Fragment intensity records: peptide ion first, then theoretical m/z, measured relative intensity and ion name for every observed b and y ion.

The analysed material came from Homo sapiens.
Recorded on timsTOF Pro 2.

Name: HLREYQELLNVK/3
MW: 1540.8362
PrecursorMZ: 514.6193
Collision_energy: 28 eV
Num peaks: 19
251.150 51 b2
358.221 40 y6++
414.212 56 b6++
473.308 56 y4
478.733 100 b7++
535.275 62 b8++
586.392 52 y5
591.817 83 b9++
646.354 9 y10++
648.838 21 b10++
698.373 58 b11++
699.357 40 b5
702.896 73 y11++
715.435 9 y6
843.493 21 y7
956.458 65 b7
1069.542 34 b8
1182.627 47 b9
1296.670 39 b10

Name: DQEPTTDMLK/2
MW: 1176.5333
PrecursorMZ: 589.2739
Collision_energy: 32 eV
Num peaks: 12
244.093 12 b2
260.197 6 y2
373.135 27 b3
391.237 4 y3
506.264 7 y4
607.312 5 y5
672.284 7 b6
708.360 12 y6
805.412 100 y7
918.351 2 b8
934.455 37 y8
1031.435 3 b9

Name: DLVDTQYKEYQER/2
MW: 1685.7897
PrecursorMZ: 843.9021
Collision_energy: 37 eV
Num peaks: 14
432.220 48 y3
443.214 91 b4
544.261 52 b5
595.283 74 y4
672.320 100 b6
724.326 41 y5
835.383 99 b7
852.421 90 y6
963.478 100 b8
1015.484 67 y7
1143.543 44 y8
1244.591 54 y9
1359.618 41 y10
1458.686 36 y11

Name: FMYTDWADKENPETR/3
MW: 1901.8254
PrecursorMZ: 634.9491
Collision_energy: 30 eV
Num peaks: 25
276.167 35 y2
279.116 14 b2
437.225 54 y7++
442.180 8 b3
494.738 18 y8++
502.262 31 y4
530.257 41 y9++
543.227 8 b4
616.305 22 y5
623.297 61 y10++
658.254 18 b5
680.810 17 y11++
731.334 52 y12++
745.348 18 y6
812.866 100 y13++
814.340 17 b13++
844.333 14 b6
864.864 11 b14++
873.442 18 y7
878.386 23 y14++
915.371 10 b7
988.469 30 y8
1030.397 4 b8
1059.506 23 y9
1245.586 16 y10

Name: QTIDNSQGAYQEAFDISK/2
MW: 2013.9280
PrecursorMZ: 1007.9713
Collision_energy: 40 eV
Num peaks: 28
230.114 14 b2
234.145 32 y2
343.198 18 b3
347.229 19 y3
458.225 74 b4
462.256 100 y4
572.267 45 b5
609.324 66 y5
659.299 44 b6
680.361 93 y6
787.358 38 b7
809.404 64 y7
844.380 15 b8
915.417 33 b9
937.463 80 y8
1078.480 9 b10
1100.526 55 y9
1171.563 25 y10
1206.539 20 b11
1228.584 66 y11
1335.581 19 b12
1356.643 18 y12
1406.618 11 b13
1443.675 11 y13
1553.687 9 b14
1557.718 4 y14
1668.714 14 b15
1672.745 2 y15

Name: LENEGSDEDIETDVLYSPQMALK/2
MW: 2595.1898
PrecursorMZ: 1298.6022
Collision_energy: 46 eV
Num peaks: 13
462.274 81 y4
486.219 59 b4
543.241 52 b5
590.333 84 y5
687.386 100 y6
774.418 83 y7
874.342 81 b8
937.481 60 y8
989.369 69 b9
1050.565 67 y9
1149.634 46 y10
1264.661 67 y11
1365.708 52 y12

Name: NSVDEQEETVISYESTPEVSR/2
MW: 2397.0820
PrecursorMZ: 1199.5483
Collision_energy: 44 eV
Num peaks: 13
545.220 20 b5
587.315 48 y5
688.362 28 y6
775.394 29 y7
802.321 100 b7
904.437 63 y8
931.364 56 b8
1067.500 30 y9
1131.480 53 b10
1154.532 70 y10
1244.564 45 b11
1267.616 21 y11
1596.775 13 y14

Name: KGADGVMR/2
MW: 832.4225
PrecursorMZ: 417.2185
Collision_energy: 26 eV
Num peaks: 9
306.159 20 y2
372.188 16 b4
405.228 18 y3
462.249 27 y4
528.278 21 b6
577.276 36 y5
648.313 40 y6
659.318 28 b7
705.335 100 y7